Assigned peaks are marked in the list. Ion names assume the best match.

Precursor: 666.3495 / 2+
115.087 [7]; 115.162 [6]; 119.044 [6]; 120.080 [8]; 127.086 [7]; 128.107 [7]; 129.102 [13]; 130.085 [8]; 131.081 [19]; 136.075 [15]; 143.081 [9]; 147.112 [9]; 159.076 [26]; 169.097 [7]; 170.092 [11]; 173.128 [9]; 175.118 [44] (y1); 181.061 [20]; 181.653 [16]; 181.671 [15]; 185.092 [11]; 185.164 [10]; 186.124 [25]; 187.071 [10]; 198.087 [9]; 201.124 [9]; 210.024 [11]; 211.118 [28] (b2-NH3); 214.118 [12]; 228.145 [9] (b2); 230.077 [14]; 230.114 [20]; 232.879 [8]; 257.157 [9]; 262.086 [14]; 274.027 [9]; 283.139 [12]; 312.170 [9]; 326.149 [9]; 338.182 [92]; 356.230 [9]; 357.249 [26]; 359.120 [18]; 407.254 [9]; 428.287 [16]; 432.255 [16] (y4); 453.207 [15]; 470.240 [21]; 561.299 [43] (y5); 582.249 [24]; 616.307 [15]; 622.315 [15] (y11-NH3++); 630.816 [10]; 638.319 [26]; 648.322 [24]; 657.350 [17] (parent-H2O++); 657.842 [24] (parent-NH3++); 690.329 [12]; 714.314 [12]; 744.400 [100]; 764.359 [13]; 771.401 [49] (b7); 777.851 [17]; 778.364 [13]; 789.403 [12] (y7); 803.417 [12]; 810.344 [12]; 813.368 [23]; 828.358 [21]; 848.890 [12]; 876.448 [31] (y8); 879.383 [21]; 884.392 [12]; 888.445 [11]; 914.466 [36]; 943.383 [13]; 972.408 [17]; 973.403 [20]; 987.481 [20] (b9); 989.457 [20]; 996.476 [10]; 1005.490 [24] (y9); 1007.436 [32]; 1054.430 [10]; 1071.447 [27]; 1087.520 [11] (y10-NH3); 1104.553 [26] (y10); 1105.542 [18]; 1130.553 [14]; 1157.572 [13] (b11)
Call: ARVESIDESVAR
Estimated probability: 0.99
Monoisotopic mass: 1330.6841 Da
Cleavages seen: 8 of 11
Source protein: Chromosome partition protein Smc (smc, P9WGF3)
Organism: Mycobacterium tuberculosis
Observed mass: 1330.684 Da
Order taken from the database: A1-R2, I6-D7, V10-A11
Probable co-eluting peptide: NM[+15.9949]QDM[+15.9949]VEDYR (2+), giving b2 = 262.086, y2 = 338.182, y3 = 453.207, y4 = 582.249, y6 = 828.358, y7 = 943.383, y8 = 1071.447

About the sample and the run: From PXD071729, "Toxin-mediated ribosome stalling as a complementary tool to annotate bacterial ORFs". Species sampled: Mycobacterium tuberculosis H37Rv. enzyme=trypsin. Instrument | Orbitrap Eclipse.